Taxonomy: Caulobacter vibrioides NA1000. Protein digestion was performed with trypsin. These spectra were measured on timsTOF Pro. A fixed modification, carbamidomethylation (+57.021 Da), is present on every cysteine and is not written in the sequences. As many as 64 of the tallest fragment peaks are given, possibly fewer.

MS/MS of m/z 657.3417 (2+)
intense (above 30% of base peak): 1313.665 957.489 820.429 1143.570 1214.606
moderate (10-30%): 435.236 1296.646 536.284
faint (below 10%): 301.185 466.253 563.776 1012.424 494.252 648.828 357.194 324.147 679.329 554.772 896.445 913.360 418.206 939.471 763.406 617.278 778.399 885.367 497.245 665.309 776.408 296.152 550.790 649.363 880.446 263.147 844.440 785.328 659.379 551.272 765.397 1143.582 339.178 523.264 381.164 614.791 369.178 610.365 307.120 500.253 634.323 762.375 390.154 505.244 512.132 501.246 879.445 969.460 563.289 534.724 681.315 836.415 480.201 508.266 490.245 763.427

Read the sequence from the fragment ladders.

Precursor record: m/z 657.3417 | charge 2+ | neutral mass 1312.669 Da.

Reading the y ions from the C-terminus, with water plus a proton (19.018) as the start:
y ion 435.236: +416.218 = a stretch that the mass alone does not identify
y ion 536.284: +101.048 = T
y ion 649.363: +113.079 = L/I
y ion 763.406: +114.043 = N
y ion 820.429: +57.023 = G
y ion 957.489: +137.060 = H
y ion 1143.570: +186.081 = W
y ion 1214.606: +71.036 = A
Whole peptide (MH+) minus the last y ion: 99.07 = V

Beginning at a proton (1.007), read the b ions from the N-terminus:
b ion 357.194: +356.187 = a stretch that the mass alone does not identify
b ion 494.252: +137.058 = H
b ion 551.272: +57.020 = G
b ion 665.309: +114.037 = N
b ion 778.399: +113.090 = L/I
b ion 879.445: +101.046 = T
From the end of the b ladder to the whole peptide (MH+, less water): 416.22 = a stretch that the mass alone does not identify

These steps get as far as VAWHGNLT<416.218>, leaving the gaps open. L stands for leucine or isoleucine, which have the same mass.

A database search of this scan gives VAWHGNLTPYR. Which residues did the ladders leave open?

PYR accounts for the 416.218 gap (calc. 416.217).
The peptide's calculated mass is 1312.668 Da.

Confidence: 99%
Peak identities:
- internal WH-CO, 296.152
- internal WH, 324.147
- b3-H2O, 339.178
- b3, 357.194
- internal WHG, 381.164
- y3-NH3, 418.206
- y3, 435.236
- a4, 466.253
- b4, 494.252
- y4, 536.284
- b5, 551.272
- y9-H2O(2+), 563.289
- y9-NH3(2+), 563.776
- parent-NH3(2+), 648.828
- y5, 649.363
- b6, 665.309
- y6, 763.406
- b7, 778.399
- y7, 820.429
- b8, 879.445
- y8-H2O, 939.471
- y8, 957.489
- y9, 1143.570
- y10, 1214.606
- parent, 1313.665